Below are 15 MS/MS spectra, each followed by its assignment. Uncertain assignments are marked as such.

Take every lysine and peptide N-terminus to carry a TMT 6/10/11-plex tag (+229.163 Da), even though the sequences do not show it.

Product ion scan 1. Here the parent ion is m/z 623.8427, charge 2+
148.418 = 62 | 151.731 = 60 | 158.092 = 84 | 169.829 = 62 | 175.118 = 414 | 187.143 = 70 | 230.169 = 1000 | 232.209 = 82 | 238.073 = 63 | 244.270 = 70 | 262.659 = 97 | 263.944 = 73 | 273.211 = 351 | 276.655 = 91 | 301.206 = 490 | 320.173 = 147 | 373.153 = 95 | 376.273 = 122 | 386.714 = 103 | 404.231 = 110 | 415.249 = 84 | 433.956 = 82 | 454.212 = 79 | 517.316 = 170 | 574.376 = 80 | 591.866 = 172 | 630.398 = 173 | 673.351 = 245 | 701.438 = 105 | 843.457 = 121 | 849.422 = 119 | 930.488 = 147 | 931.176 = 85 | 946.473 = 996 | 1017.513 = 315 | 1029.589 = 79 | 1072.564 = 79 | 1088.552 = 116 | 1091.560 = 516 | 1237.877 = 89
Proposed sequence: APGSMVASAAR
ID confidence: 90%
Modifications: only the fixed ones
Precursor error: +0.5 ppm
Backbone bonds with an ion: 6 of 10
Order not shown by the fragments: G3-M5, V6-A7
Peak assignments: 175.118 y1 | 849.422 y9 | 946.473 y10 | 301.206 b1 | 673.351 b5 | 843.457 b7 | 930.488 b8 | 1072.564 b10 | 158.092 y1-NH3 | 273.211 a1 | 373.153 int. PGSM | 230.169 cleaved tag

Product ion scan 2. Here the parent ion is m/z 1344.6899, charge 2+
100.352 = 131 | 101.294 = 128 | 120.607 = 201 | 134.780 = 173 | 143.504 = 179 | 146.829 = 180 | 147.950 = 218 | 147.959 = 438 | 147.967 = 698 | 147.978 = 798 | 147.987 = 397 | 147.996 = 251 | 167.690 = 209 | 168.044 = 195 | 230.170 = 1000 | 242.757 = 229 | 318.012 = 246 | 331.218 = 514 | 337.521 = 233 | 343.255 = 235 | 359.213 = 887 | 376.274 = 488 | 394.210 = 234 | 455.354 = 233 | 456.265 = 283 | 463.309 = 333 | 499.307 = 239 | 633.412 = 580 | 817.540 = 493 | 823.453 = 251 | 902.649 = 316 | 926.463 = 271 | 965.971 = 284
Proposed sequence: EPAGPAAASETENSSQDALGLSK
ID confidence: 90%
Modifications: only the fixed ones
Precursor error: -0.1 ppm
Backbone bonds with an ion: 7 of 22
Order not shown by the fragments: A3-A7, A8-D17, A18-L19, G20-L21
Peak assignments: 376.274 y1 | 463.309 y2 | 633.412 y4 | 817.540 y6 | 359.213 b1 | 456.265 b2 | 823.453 b7 | 331.218 a1 | 499.307 a3 | 394.210 int. PAGPA | 230.170 cleaved tag

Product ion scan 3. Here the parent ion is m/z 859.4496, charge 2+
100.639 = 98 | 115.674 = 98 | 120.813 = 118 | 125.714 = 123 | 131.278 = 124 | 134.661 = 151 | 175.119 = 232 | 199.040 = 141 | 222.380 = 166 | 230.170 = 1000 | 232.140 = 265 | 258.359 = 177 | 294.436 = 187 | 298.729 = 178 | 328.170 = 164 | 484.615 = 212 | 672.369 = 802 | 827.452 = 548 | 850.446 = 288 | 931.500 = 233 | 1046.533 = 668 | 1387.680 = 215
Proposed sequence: TGTGSQGLDLPTEGR
ID confidence: 90%
Modifications: only the fixed ones
Precursor error: +0.1 ppm
Backbone bonds with an ion: 5 of 14
Order not shown by the fragments: G2-L8, L10-E13
Peak assignments: 175.119 y1 | 232.140 y2 | 672.369 y6 | 1387.680 y14 | 931.500 b8 | 1046.533 b9 | 850.446 parent-H2O++ | 230.170 cleaved tag

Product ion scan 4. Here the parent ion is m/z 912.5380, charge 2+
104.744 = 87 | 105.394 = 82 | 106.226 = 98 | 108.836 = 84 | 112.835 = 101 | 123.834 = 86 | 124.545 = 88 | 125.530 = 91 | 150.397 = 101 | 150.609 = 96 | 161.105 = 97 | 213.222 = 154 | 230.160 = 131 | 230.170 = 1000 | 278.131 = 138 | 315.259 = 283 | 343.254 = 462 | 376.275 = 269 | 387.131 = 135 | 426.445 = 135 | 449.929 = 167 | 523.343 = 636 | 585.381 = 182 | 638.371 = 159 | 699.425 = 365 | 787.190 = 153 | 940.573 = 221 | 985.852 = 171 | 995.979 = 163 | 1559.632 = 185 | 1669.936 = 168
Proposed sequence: IIENIQVFDFK
ID confidence: 95%
Modifications: only the fixed ones
Precursor error: +0.9 ppm
Backbone bonds with an ion: 7 of 10
Order not shown by the fragments: I2-E3, I5-Q6, V7-F8
Peak assignments: 376.275 y1 | 523.343 y2 | 638.371 y3 | 343.254 b1 | 585.381 b3 | 699.425 b4 | 940.573 b6 | 315.259 a1 | 230.170 cleaved tag

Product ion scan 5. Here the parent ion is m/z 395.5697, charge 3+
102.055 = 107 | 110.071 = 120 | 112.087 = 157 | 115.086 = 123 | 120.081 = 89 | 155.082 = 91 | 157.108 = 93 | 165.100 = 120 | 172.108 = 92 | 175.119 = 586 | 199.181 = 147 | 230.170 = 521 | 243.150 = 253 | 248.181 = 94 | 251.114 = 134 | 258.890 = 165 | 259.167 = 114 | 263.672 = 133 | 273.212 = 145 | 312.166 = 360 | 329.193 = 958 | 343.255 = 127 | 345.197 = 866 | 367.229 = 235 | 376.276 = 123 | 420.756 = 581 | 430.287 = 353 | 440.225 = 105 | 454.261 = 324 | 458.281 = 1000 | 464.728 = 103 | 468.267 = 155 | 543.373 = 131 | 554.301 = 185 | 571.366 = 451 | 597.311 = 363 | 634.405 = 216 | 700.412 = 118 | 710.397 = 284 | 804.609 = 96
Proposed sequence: DLLERPGR
ID confidence: 90%
Modifications: only the fixed ones
Precursor error: -0.3 ppm
Backbone bonds with an ion: 6 of 7
Order not shown by the fragments: P6-G7
Peak assignments: 175.119 y1 | 329.193 y3 | 165.100 y3++ | 243.150 y4++ | 420.756 y7++ | 345.197 b1 | 458.281 b2 | 571.366 b3 | 700.412 b4 | 157.108 y1-H2O | 312.166 y3-NH3 | 468.267 y4-NH3 | 597.311 y5-NH3 | 710.397 y6-NH3 | 430.287 a2 | 543.373 a3 | 155.082 int. PG | 440.225 int. ERPG | 102.055 immonium E | 112.087 immonium R-NH3 | 230.170 cleaved tag

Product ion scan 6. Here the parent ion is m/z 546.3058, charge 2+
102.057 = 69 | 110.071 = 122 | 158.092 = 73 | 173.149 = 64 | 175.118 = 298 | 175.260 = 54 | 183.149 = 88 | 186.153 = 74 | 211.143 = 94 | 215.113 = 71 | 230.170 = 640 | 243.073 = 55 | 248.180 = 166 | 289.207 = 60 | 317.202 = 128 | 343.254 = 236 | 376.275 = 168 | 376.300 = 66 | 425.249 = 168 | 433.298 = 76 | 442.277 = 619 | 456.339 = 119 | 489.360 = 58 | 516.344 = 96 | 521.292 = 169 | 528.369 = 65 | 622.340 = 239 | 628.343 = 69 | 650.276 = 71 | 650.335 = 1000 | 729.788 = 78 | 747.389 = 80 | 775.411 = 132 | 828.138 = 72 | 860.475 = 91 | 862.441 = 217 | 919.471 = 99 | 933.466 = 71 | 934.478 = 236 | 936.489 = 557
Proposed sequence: SFGEPLGR
ID confidence: 98%
Modifications: only the fixed ones
Precursor error: -0.3 ppm
Backbone bonds with an ion: 7 of 7
Order not shown by the fragments: none
Peak assignments: 175.118 y1 | 442.277 y4 | 628.343 y6 | 775.411 y7 | 317.202 b1 | 521.292 b3 | 650.335 b4 | 747.389 b5 | 860.475 b6 | 158.092 y1-NH3 | 215.113 y2-NH3 | 425.249 y4-NH3 | 289.207 a1 | 622.340 a4 | 183.149 int. PL-CO | 211.143 int. PL | 230.170 cleaved tag

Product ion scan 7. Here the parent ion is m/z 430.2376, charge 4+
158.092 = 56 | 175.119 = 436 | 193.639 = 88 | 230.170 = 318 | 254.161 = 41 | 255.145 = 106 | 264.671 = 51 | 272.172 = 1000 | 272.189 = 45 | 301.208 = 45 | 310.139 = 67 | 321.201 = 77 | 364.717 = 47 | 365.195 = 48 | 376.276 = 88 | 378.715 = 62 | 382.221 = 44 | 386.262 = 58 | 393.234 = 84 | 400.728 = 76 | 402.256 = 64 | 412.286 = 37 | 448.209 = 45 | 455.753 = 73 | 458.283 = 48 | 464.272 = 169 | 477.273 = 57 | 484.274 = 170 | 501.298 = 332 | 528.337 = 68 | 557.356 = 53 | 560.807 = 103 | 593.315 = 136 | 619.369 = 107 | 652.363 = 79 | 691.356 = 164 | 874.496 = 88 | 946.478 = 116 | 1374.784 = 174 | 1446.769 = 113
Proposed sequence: RDPASPGARPPDPR
ID confidence: 95%
Modifications: only the fixed ones
Precursor error: -0.6 ppm
Backbone bonds with an ion: 6 of 13
Order not shown by the fragments: P3-S5, P6-G7, A8-D12
Peak assignments: 175.119 y1 | 272.172 y2 | 193.639 b1++ | 501.298 b2 | 378.715 b5++ | 455.753 b7++ | 1446.769 b12 | 158.092 y1-NH3 | 254.161 y2-H2O | 255.145 y2-NH3 | 484.274 b2-NH3 | 652.363 b4-NH3 | 310.139 int. PPD | 382.221 int. PGAR | 230.170 cleaved tag

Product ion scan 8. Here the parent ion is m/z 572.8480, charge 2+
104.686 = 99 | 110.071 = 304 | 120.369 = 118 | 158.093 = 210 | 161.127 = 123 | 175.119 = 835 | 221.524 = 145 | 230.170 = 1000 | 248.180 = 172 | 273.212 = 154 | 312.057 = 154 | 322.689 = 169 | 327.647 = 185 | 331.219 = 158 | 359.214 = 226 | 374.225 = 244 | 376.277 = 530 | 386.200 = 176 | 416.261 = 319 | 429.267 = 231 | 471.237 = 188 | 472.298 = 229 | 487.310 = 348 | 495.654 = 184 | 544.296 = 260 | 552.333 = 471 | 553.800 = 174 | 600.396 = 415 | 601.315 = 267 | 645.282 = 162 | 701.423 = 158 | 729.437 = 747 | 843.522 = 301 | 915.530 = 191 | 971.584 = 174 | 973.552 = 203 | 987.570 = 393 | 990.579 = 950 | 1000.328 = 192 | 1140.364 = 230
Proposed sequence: GSLLELQR
ID confidence: 45%
Peak assignments: 175.119 y1 | 416.261 y3 | 374.225 b2 | 487.310 b3 | 600.396 b4 | 729.437 b5 | 158.093 y1-NH3 | 230.170 cleaved tag

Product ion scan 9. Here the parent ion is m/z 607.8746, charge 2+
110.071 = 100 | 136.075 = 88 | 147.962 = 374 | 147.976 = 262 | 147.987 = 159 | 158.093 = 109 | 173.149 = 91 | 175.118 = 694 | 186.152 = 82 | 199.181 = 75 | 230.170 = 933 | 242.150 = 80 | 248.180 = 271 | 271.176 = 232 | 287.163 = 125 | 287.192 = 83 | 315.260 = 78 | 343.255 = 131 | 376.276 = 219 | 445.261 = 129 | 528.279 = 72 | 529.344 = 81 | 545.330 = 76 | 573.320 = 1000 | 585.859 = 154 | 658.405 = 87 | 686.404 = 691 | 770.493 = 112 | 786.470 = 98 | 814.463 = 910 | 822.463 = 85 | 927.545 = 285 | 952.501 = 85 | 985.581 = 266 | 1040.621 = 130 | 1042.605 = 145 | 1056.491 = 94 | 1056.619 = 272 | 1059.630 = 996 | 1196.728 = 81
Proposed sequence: GGTQLQLLR
ID confidence: 95%
Modifications: only the fixed ones
Precursor error: +0.1 ppm
Backbone bonds with an ion: 7 of 8
Order not shown by the fragments: G2-T3
Peak assignments: 175.118 y1 | 529.344 y4 | 770.493 y6 | 287.192 b1 | 445.261 b3 | 573.320 b4 | 686.404 b5 | 814.463 b6 | 927.545 b7 | 1040.621 b8 | 158.093 y1-NH3 | 271.176 y2-NH3 | 658.405 a5 | 786.470 a6 | 242.150 int. QL | 230.170 cleaved tag

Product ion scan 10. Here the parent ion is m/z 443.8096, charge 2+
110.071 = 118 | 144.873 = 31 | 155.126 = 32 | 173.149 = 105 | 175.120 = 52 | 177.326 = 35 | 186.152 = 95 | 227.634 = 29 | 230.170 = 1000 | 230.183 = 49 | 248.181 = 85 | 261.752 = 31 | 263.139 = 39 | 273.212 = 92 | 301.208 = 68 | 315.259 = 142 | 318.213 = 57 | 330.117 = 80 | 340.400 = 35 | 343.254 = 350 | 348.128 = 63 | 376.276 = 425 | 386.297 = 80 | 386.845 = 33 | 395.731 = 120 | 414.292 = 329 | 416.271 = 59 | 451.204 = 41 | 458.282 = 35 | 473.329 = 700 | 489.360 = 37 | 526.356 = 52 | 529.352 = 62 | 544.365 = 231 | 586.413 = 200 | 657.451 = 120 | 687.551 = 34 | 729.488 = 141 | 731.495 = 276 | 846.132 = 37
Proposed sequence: no reliable match

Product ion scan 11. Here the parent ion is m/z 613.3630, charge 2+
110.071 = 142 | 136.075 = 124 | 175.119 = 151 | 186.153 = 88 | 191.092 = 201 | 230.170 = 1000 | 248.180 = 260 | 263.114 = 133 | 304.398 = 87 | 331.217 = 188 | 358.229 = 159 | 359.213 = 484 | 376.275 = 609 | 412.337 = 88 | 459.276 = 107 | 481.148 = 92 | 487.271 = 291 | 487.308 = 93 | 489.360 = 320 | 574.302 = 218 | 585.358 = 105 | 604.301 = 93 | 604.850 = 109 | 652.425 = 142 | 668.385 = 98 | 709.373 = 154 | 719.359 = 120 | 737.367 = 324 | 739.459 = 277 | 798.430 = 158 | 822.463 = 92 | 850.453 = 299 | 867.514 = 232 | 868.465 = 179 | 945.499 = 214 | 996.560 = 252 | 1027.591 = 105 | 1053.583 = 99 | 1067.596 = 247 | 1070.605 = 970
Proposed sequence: no reliable match

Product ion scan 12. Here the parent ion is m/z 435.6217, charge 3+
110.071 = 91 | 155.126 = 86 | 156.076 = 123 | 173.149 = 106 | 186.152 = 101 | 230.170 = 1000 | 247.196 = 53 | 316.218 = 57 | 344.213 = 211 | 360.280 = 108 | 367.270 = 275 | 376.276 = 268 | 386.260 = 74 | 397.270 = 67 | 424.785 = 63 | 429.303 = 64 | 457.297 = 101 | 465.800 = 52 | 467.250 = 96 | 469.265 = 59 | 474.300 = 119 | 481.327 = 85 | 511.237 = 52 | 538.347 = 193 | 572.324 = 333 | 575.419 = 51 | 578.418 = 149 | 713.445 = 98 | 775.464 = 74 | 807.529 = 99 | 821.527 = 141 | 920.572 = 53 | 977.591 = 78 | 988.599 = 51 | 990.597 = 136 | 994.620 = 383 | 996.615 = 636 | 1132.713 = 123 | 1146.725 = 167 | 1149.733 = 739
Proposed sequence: unidentified

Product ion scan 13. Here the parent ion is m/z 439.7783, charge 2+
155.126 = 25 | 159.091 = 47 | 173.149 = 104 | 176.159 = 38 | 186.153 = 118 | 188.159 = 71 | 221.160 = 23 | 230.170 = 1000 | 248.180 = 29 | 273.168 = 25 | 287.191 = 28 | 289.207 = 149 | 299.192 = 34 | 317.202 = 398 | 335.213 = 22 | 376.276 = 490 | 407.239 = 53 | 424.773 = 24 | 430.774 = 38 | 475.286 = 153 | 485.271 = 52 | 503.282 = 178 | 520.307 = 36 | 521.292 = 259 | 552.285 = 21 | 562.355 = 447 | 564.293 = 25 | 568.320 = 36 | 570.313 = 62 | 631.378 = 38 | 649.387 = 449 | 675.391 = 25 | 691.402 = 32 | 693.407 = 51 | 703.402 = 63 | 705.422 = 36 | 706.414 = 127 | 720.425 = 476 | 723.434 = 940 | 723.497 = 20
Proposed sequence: unknown

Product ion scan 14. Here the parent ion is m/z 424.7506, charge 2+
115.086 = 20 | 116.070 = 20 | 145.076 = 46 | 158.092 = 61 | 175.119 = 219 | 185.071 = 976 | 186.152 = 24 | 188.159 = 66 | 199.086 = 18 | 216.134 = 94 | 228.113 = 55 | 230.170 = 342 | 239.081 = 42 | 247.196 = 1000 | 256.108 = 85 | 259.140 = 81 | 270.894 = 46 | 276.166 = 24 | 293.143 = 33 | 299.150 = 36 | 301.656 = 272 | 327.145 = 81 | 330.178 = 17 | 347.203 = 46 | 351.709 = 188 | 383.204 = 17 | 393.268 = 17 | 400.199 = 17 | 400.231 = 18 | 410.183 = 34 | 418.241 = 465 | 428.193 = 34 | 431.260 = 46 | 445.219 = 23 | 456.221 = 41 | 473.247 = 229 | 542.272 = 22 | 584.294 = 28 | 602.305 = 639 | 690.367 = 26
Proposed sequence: unidentified

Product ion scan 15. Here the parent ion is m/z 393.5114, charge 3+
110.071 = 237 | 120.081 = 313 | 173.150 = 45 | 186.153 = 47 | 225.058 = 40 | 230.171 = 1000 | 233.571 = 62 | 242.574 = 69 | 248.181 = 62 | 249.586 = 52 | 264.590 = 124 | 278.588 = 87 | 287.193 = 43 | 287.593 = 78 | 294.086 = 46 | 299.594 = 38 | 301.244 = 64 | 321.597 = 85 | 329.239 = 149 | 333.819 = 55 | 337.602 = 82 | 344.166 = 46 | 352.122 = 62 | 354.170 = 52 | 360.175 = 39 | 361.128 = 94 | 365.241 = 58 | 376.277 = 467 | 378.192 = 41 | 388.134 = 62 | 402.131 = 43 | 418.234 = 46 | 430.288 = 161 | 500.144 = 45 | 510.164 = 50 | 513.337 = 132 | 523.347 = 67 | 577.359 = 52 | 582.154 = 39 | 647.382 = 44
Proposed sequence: no peptide assigned

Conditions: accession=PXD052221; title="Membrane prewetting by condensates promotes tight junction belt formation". The sample analysed here came from Canis lupus familiaris. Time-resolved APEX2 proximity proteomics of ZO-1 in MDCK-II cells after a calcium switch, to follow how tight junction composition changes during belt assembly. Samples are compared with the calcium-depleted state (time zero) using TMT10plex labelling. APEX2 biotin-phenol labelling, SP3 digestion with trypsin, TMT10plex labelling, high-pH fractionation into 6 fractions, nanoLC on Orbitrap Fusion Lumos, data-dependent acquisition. Digestion enzyme: trypsin. The instrument used was Orbitrap Fusion Lumos.